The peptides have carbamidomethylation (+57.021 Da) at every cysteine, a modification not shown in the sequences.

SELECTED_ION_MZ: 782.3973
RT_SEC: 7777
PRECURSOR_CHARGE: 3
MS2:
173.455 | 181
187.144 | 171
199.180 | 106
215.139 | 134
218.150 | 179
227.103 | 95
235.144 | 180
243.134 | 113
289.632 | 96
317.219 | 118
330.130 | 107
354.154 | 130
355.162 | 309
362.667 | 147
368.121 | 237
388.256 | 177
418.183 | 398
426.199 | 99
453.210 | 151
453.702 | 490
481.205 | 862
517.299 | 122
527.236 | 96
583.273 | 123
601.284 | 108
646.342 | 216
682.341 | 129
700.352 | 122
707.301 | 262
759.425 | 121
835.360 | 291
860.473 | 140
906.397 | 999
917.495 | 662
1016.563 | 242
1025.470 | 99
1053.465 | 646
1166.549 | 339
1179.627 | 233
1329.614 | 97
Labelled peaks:
* 218.150 = y2
* 317.219 = y3
* 388.256 = y4
* 517.299 = y5
* 646.342 = y6
* 759.425 = y7
* 860.473 = y8
* 917.495 = y9
* 1016.563 = y10
* 1179.627 = y11
* 368.121 = b3
* 481.205 = b4
* 289.632 = b5++
* 707.301 = b6
* 354.154 = b6++
* 835.360 = b7
* 418.183 = b7++
* 906.397 = b8
* 453.702 = b8++
* 1053.465 = b9
* 527.236 = b9++
* 1166.549 = b10
* 1329.614 = b11
* 453.210 = a4
* 1025.470 = a9
* 187.144 = int. TI-CO
* 215.139 = int. TI
* 227.103 = int. PE
* 243.134 = int. IE
* 330.130 = int. EEA
* 355.162 = int. PEQ
* 426.199 = int. PEQA
ID: HDDIPEQAFLYVGTIEEAVAK (99%)
Modified residues: none
Elemental formula: C106H161N25O35
Bonds covered: 17 of 20
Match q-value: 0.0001
From protein: ATP synthase subunit beta (atpD, Q8RGE2)
Protein's organism: Fusobacterium nucleatum
Stretches of unproven order: H1-D3, A20-K21

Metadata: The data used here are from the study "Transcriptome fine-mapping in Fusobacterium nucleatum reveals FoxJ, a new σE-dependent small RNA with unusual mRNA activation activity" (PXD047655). The sample comes from Fusobacterium nucleatum subsp. nucleatum ATCC 23726. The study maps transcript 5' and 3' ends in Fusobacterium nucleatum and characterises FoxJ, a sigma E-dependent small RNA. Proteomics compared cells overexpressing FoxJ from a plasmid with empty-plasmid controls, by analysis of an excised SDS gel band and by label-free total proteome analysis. Recorded for this sample: strain: ATCC 23726; material: cells; genome: NZ_CP028109.1. The protease here was trypsin. Instrument: Orbitrap Fusion (fragmentation by HCD).